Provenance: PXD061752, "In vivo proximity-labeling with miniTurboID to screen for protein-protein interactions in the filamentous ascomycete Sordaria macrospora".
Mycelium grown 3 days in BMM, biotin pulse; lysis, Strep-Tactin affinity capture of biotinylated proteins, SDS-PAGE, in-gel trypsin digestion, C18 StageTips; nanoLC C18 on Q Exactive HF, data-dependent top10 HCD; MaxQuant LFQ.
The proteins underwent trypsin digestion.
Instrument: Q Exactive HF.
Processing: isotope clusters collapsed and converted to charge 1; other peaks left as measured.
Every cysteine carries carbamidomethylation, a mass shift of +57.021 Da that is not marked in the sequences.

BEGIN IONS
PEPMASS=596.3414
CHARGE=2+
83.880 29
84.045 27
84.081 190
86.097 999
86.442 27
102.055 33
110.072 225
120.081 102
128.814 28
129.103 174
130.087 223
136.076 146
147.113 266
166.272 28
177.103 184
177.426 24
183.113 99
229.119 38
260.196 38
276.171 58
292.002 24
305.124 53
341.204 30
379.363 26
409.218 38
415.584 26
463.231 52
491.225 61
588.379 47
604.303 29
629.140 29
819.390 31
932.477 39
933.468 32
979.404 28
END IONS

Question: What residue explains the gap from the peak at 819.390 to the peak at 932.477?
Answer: The separation is 113.087, consistent with leucine or isoleucine (L/I) at residue mass 113.084.

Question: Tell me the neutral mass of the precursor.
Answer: (m/z − 1.00728) × 2 = 1190.668 Da.

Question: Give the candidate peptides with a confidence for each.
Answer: {"(pyro)-QLEHITGGLIK": "99%"}

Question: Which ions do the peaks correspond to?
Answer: y1 (147.113); y2 (260.196); y6 (588.379); b4 (491.225); b5 (604.303); b8 (819.390); b9 (932.477); y1-H2O (129.103); y1-NH3 (130.087); a1 (84.045); a4 (463.231); int. HITG (409.218); immonium K-NH3 (84.081); immonium L/I (86.097); immonium E (102.055); immonium H (110.072)

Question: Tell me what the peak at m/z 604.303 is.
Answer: The peak at m/z 604.303 belongs to b5, i.e. the first 5 residues (QLEHI), charge 1+.

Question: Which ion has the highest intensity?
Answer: m/z 86.097, ion immonium L/I, the immonium ion of leucine or isoleucine.

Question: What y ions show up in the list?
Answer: y1, y2 and y6.